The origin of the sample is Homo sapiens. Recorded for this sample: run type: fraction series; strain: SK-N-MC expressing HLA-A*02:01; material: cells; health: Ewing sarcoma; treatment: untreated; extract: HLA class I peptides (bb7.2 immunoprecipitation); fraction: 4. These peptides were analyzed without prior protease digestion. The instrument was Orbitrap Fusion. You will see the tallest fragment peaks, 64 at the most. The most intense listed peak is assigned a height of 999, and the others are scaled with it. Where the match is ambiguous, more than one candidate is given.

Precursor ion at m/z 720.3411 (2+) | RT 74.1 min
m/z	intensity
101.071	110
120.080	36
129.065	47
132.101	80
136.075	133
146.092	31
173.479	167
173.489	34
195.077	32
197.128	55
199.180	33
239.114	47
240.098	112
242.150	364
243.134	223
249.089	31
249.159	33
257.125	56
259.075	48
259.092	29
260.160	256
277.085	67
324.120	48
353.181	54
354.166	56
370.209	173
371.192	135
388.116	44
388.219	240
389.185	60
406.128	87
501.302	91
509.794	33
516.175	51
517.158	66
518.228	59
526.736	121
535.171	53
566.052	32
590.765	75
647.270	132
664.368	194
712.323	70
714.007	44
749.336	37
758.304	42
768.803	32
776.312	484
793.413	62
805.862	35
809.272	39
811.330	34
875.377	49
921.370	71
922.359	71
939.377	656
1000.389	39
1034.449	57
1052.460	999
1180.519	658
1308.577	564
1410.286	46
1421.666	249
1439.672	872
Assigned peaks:
imm(Q)	101.071
y1	132.101
imm(Y)	136.075
b2	242.150
y2-NH3	243.134
internal-M(ox)E-CO	249.089
internal-QQ	257.125
internal-M(ox)E-H2O	259.075
internal-EE	259.092
y2	260.160
internal-M(ox)E	277.085
y3-H2O	370.209
y3-NH3	371.192
internal-M(ox)EE-H2O	388.116
y3	388.219
b3	389.185
internal-M(ox)EE	406.128
y4	501.302
b4	518.228
internal-M(ox)EEE	535.171
b5	647.270
y5	664.368
b6-H2O	758.304
b6	776.312
y6	793.413
b7-CH4SO	875.377
b7-H2O	921.370
b7	939.377
b8-H2O	1034.449
b8	1052.460
b9	1180.519
b10	1308.577
p	1439.672
Putative peptide: LQM(ox)EEEYIQQL (0.99)
Mods: oxidation on M3; Formula: C62H98N14O23S; Theoretical neutral mass: 1438.6650 Da; Mass error: +1.8 ppm; Matched intensity: 79%; Backbone bonds with an ion: 9 of 10